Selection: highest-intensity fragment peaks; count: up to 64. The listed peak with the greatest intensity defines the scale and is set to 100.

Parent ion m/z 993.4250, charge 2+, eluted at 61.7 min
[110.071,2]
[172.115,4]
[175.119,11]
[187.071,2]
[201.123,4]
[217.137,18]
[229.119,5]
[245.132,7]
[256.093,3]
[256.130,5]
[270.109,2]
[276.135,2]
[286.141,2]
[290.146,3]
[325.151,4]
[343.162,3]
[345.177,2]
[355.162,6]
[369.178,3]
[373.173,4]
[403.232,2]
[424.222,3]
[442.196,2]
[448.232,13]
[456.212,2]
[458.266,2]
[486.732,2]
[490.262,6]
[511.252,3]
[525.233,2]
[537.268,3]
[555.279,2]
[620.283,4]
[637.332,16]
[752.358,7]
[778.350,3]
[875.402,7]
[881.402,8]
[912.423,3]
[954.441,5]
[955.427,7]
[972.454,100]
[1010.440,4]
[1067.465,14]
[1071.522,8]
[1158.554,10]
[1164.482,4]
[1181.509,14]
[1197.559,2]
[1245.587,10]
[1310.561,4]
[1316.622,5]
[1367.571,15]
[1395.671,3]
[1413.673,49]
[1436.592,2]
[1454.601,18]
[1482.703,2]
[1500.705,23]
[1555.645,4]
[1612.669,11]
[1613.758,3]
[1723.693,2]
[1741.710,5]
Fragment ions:
a_2+: 217.137
y_13+: 1454.601
y_5+: 637.332
y_12+: 1367.571
y_10+: 1181.509
y_9+: 1067.465
y_1+: 175.119
y_15+: 1612.669
y_7+: 881.402
y_6+: 752.358
b_2+: 245.132
y_4+: 490.262
y_16+: 1741.710
y_11+: 1310.561
y_14+: 1555.645
y_8+: 1010.440
y_10-NH3+: 1164.482
y_2+: 290.146
y_16-H2O+: 1723.693
y_13-H2O+: 1436.592
y_3+: 403.232
y_9-H2O++: 525.233
First choice: MLEGTSGENGEEDFSIDR
Assignment confidence: secure
Mods: none
Molecular formula: C80H124N22O35S
Calculated monoisotopic mass: 1984.8320 Da
Bonds covered: 16 of 17
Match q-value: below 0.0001
Observed mass: 1984.835 Da
Looks chimeric with: VEGSISPASSVPPSAGDSWR, charge 2, m/z 993.48; its peaks: b_2+ 229.119, b_3+ 286.141, b_4+ 373.173, y_3+ 448.232, y_5+ 620.283, y_7+ 778.350, y_8+ 875.402, y_9+ 972.454, y_10+ 1071.522, y_11+ 1158.554, y_12+ 1245.587, y_13+ 1316.622, y_14+ 1413.673, y_15+ 1500.705

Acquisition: Biological source: Toxoplasma gondii ME49. Recorded for this sample: strain: ME49; extract: in-gel tryptic digest. The protease here was trypsin. Source instrument: Orbitrap Eclipse.